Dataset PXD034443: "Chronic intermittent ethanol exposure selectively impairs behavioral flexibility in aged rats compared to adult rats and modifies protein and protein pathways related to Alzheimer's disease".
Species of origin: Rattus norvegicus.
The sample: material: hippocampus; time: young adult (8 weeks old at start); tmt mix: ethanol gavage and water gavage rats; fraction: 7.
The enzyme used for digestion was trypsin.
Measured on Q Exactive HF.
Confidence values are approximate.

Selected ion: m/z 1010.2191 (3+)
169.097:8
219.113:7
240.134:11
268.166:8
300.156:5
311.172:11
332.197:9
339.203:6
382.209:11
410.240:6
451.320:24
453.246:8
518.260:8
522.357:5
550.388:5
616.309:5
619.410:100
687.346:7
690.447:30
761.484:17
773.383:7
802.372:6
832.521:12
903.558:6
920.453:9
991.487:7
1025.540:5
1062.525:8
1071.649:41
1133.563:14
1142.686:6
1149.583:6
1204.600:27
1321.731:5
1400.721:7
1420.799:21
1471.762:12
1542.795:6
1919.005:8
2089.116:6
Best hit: AFLADPSAFAAAAPVAAATTAAPAAAAAPAK(+304.21) 0.99
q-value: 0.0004; Stretches of unproven order: A1-F2, A4-D5, P6-A8, P14-V15, A18-A21, P23-A24
Identified fragments: y1 at 451.32, y2 at 522.36, y3 at 619.41, y4 at 690.45, y5 at 761.48, y6 at 832.52, y7 at 903.56, y9 at 1071.65, y10 at 1142.69, b2 at 219.11, b3 at 332.20, b5 at 518.26, b8 at 773.38, b9 at 920.45, b10 at 991.49, b11 at 1062.53, b12 at 1133.56, b13 at 1204.60, b15 at 1400.72, b16 at 1471.76, b17 at 1542.80, internal AP at 169.10, internal AAP at 240.13, internal APV at 268.17, internal LAD at 300.16, internal AAAP at 311.17, internal AAPV at 339.20, internal PAAAA at 382.21, internal PVAAA at 410.24, internal PAAAAA at 453.25